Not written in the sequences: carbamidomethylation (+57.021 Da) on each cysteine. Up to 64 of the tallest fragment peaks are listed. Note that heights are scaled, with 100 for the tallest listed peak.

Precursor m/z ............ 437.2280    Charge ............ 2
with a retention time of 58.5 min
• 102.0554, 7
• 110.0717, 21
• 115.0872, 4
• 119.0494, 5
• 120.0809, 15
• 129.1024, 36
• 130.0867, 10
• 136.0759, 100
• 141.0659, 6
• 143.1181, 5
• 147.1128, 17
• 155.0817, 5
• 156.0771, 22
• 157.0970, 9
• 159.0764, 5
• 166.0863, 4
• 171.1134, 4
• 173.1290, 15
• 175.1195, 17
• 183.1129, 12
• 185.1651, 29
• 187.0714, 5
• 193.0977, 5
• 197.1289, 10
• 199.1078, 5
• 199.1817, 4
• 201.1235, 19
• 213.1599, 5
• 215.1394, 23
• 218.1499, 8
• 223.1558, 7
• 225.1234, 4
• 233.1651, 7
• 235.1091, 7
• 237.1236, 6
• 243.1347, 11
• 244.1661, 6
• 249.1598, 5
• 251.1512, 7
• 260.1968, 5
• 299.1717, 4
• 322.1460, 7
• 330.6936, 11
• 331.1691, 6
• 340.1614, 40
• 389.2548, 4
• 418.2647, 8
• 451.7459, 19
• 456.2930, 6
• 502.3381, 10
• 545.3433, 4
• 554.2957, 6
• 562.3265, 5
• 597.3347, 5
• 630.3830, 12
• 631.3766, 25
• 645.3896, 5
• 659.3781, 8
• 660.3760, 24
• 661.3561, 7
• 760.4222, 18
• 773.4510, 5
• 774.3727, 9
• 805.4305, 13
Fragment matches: 156.0771 y1 +H; 340.1614 y3 +PS; 554.2957 y5 +TL; 774.3727 y7 +GY; 157.0970 b2 +VG; 322.1460 y3-18; 129.1024 a2; 110.0717 imm(H); 136.0759 imm(Y)
Possible sequences:
1. VGYTLPSH - fairly confident
PTMs: none; Matched intensity: 33%; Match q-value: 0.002; Measured neutral mass: 872.441 Da; Termini: one end was not made by the enzyme

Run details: Proteolytic enzyme: trypsin. The fragmentation method was HCD.